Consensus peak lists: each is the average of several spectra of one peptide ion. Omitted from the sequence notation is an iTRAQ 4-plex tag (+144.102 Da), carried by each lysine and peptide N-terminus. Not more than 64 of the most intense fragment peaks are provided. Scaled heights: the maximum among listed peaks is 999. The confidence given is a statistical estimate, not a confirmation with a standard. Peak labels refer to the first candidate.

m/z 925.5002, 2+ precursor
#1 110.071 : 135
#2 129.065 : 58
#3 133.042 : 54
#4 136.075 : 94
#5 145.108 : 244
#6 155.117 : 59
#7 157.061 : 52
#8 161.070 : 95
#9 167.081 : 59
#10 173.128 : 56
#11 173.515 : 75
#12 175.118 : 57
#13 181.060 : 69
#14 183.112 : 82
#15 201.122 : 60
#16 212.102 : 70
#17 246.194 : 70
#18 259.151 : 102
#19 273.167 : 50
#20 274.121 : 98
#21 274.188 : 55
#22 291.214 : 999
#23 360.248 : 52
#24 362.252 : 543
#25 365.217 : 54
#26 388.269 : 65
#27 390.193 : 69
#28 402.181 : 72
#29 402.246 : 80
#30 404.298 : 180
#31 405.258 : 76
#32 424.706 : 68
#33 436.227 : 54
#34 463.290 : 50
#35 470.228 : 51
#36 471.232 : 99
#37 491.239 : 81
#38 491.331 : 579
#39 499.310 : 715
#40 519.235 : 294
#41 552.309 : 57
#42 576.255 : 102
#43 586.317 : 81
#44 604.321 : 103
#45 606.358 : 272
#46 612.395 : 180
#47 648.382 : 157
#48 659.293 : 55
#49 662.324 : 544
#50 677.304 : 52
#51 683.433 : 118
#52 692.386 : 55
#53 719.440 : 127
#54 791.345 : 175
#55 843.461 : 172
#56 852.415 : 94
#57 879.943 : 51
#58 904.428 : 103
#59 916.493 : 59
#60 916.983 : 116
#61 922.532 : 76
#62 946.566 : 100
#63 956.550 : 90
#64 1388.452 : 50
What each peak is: 145.108 cleaved tag | 259.151 b1 | 274.188 y1-NH3 | 291.214 y1 | 390.193 b2 | 404.298 y2 | 491.239 a3 | 491.331 y3 | 519.235 b3 | 576.255 b4 | 606.358 y4 | 659.293 b5-H2O | 677.304 b5 | 719.440 y5 | 791.345 b6 | 904.428 b7 | 916.493 p-H2O 2+ | 916.983 p-NH3 2+ | 946.566 y7
Rank 1: NMEGTNINLLDSIK
Conf.: confident, 99%
Molecular formula: C73[13C]6H136N20[15N]2O26S
Theoretical neutral mass: 1848.9859 Da
Explained intensity: 42%
Backbone bonds with an ion: 12 of 13

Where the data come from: Source species: Plasmodium falciparum. Note that fragmentation was by HCD.